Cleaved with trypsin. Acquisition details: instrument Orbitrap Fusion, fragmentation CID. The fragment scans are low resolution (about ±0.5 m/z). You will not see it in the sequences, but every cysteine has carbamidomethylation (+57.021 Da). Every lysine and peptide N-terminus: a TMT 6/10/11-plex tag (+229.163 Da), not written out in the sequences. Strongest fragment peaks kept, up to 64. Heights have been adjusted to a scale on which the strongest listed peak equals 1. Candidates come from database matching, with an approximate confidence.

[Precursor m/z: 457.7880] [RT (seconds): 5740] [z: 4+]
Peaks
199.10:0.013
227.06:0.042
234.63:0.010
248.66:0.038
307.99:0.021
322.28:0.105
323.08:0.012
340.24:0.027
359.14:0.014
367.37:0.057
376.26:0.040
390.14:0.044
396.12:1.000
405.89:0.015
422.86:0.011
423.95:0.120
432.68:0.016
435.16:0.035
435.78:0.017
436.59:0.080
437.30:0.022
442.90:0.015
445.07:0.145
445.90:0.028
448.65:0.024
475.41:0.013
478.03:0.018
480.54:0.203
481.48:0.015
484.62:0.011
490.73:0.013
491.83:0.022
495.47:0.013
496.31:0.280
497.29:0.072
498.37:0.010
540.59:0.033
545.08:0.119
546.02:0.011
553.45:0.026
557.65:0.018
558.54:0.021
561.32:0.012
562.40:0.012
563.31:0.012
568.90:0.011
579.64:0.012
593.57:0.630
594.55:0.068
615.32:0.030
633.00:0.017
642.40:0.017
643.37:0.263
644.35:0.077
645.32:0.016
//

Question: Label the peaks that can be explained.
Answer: 376.26: y1, 423.95: y3++, 480.54: y4++, 545.08: y5++, 593.57: y6++, 396.12: y6+++, 445.07: y7+++, 496.31: b2, 643.37: b3, 322.28: b3++, 491.83: b6++, 615.32: a3, 497.29: b2 M+1, 644.35: b3 M+1

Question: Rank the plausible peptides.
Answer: {"EHFPEILKK": "very strong, 99%"}

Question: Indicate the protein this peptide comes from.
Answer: Melanoma-associated antigen B2 (MAGEB2, O15479), residues 147 to 155.